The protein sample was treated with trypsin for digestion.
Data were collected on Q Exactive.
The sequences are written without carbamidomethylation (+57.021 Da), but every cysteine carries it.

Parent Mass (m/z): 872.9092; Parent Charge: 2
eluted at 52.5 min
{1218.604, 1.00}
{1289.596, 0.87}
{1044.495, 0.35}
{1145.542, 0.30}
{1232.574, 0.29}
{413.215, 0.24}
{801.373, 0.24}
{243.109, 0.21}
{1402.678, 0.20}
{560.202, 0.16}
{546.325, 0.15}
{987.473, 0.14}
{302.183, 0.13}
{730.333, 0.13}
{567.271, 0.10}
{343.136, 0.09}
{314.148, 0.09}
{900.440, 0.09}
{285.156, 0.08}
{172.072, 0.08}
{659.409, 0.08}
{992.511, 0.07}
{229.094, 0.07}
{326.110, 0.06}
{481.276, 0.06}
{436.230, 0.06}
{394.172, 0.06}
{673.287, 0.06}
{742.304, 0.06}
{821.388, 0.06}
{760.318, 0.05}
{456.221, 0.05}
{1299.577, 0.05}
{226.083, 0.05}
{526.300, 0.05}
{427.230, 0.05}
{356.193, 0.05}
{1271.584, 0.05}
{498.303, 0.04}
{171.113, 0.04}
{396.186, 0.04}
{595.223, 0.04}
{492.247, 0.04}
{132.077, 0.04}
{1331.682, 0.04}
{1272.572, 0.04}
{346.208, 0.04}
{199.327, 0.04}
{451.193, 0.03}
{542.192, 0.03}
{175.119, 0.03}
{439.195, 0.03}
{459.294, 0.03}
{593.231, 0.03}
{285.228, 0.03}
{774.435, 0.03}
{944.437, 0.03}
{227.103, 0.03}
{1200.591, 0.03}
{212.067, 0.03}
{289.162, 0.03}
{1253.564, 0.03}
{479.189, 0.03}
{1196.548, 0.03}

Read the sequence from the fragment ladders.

At charge 2+, a precursor m/z of 872.9092 gives a neutral mass of 1743.804 Da.

Reading from the C-terminal end, the y series starts at water plus a proton (19.018):
y1 175.119: +156.101 = R
y2 289.162: +114.043 = N
y3 436.230: +147.068 = F
y4 567.271: +131.041 = M
y5 730.333: +163.062 = Y
y6 801.373: +71.040 = A
y7 900.440: +99.067 = V
y8 987.473: +87.033 = S
y9 1044.495: +57.022 = G
y10 1145.542: +101.047 = T
y11 1232.574: +87.032 = S
y12 1289.596: +57.022 = G
y13 1402.678: +113.082 = L/I
MH+ exceeds the last y ion by 342.13, corresponding to a gap (residues unknown)

For the b series, read from the N-terminus and start from a proton (1.007):
b2 172.072: +171.065 = possibly G + N
b3 229.094: +57.022 = G
b4 343.136: +114.042 = N
b5 456.221: +113.085 = L/I
b? 944.437: +488.216 = a gap (residues unknown)

That gives {171.065}GNLGSTGSVAYMFNR; these steps do not settle the rest. L stands for leucine or isoleucine, which have the same mass.

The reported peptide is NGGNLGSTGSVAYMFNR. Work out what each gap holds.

171.065: NG, 171.064 by calculation
The whole peptide comes to 1743.800 Da, against 1743.804 measured.

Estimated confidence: high, 99%
Marked peaks: 171.113: int LG, 172.072: b2, 175.119: y1, 212.067: b3-NH3, 229.094: b3, 285.156: int GNL, 289.162: y2, 326.110: b4-NH3, 343.136: b4, 436.230: y3, 439.195: b5-NH3, 456.221: b5, 567.271: y4, 730.333: y5, 801.373: y6, 900.440: y7, 944.437: b11, 987.473: y8, 1044.495: y9, 1145.542: y10, 1232.574: y11, 1271.584: y12-H2O, 1272.572: y12-NH3, 1289.596: y12, 1402.678: y13